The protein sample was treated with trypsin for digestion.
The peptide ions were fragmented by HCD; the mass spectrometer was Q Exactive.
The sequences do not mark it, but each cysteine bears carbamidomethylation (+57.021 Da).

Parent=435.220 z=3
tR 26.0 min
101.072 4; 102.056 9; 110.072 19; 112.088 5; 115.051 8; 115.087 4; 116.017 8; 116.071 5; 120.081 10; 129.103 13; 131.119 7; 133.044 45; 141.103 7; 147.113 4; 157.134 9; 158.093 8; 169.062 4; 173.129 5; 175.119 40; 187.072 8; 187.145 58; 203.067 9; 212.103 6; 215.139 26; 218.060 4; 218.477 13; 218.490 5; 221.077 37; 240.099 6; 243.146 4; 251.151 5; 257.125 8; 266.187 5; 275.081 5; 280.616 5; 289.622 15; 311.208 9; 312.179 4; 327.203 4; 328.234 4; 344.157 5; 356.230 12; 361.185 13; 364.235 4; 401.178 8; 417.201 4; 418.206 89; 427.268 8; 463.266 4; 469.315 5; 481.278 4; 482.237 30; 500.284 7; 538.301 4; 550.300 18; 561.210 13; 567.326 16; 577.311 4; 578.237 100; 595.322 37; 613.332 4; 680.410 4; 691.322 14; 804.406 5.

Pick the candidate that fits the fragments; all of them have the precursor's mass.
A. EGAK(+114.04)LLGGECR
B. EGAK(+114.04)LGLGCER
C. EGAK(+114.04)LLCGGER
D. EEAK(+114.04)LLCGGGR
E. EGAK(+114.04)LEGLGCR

The peptide is EGAK(+114.04)LLCGGER (C). Matched ions (b and y): 7 for A, 5 for B, 9 for C, 1 for D and 5 for E.

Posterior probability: 0.99
Peak identities:
578.24 → y5
418.21 → y4
133.04 → immonium C(cam)
175.12 → y1
595.32 → b5-H2O
482.24 → b4-H2O
289.62 → y5^2+
691.32 → y6
561.21 → y5-NH3
361.19 → y3
356.23 → int(K(+114.04)L)
102.06 → a1
158.09 → y1-NH3
115.05 → int(GG)
187.07 → b2
401.18 → y4-NH3
427.27 → int(AK(+114.04)L)
240.10 → b3-H2O
275.08 → int(CGG)
344.16 → y3-NH3
280.62 → y5-H2O^2+
469.32 → int(K(+114.04)LL)
804.41 → y7
112.09 → immonium R-NH3
328.23 → int(K(+114.04)L-CO)
169.06 → b2-H2O
613.33 → b5
218.06 → int(CG)